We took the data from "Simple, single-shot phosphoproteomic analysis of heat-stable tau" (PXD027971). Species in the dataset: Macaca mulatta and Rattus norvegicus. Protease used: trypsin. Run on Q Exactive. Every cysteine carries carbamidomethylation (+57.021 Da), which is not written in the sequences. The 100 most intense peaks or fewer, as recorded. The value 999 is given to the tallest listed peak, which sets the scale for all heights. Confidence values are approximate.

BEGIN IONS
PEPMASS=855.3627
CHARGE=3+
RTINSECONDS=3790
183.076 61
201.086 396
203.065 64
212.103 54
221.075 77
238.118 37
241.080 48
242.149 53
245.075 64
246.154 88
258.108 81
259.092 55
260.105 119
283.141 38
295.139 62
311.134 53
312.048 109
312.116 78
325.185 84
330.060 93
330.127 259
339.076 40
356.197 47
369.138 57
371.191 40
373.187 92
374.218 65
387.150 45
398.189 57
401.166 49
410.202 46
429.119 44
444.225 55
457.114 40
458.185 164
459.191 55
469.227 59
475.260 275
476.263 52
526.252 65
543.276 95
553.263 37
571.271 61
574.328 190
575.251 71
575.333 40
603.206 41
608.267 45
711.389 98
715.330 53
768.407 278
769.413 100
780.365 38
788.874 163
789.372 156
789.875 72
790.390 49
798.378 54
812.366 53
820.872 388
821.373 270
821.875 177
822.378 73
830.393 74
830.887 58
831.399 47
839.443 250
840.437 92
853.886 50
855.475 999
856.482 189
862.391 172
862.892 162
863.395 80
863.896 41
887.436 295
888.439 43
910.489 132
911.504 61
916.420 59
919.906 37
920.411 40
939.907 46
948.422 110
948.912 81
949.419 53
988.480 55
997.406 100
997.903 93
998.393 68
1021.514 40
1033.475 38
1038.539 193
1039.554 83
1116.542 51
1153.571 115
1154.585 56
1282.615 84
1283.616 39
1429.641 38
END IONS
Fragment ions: 246.154 = y2 +AR, 374.218 = y3 +Q, 475.260 = y4 +T, 574.328 = y5 +V, 711.389 = y6 +H, 356.197 = y6^2, 768.407 = y7 +G, 839.443 = y8 +A, 910.489 = y9 +A, 1038.539 = y10 +Q, 1153.571 = y11 +D, 1282.615 = y12 +E, 1429.641 = y13 +M[+15.9949], 715.330 = y13^2, 820.872 = y15^2 +PN, 997.406 = y18^2 +GDT[+79.9663], 201.086 = b2 +AE, 330.127 = b3 +E, 401.166 = b4 +A, 458.185 = b5 +G, 571.271 = b6 +I, 1021.514 = y10-NH3, 788.874 = y15-CH4SO^2, 812.366 = y15-NH3^2, 862.391 = y16-H3PO4^2, 919.906 = y17-H3PO4^2, 948.422 = y18-H3PO4^2, 1033.475 = y20-H3PO4^2, 183.076 = b2-H2O, 312.116 = b3-H2O, 553.263 = b6-H2O, 543.276 = a6, 212.103 = PN internal, 241.080 = EE-H2O internal, 242.149 = AGI internal, 245.075 = ED internal, 258.108 = EAG internal, 259.092 = EE internal, 371.191 = EAGI internal, 387.150 = EEAG internal, 603.206 = PNM[+15.9949]ED internal, 459.191 = b5 isotope, 476.263 = y4 isotope, 575.333 = y5 isotope, 769.413 = y7 isotope, 789.372 = y15-CH4SO^2 isotope, 789.875 = y15-CH4SO^2 2nd isotope, 821.373 = y15^2 isotope, 821.875 = y15^2 2nd isotope, 822.378 = y15^2 3rd isotope, 862.892 = y16-H3PO4^2 isotope, 863.395 = y16-H3PO4^2 2nd isotope, 863.896 = y16-H3PO4^2 3rd isotope, 920.411 = y17-H3PO4^2 isotope, 997.903 = y18^2 isotope, 1283.616 = y12 isotope
Possible peptides: {"AEEAGIGDT[+79.9663]PNM[+15.9949]EDQAAGHVTQAR": 0.99}
Theoretical neutral mass: 2563.0646 Da
Precursor error: +0.6 ppm
Share of listed intensity explained: 60%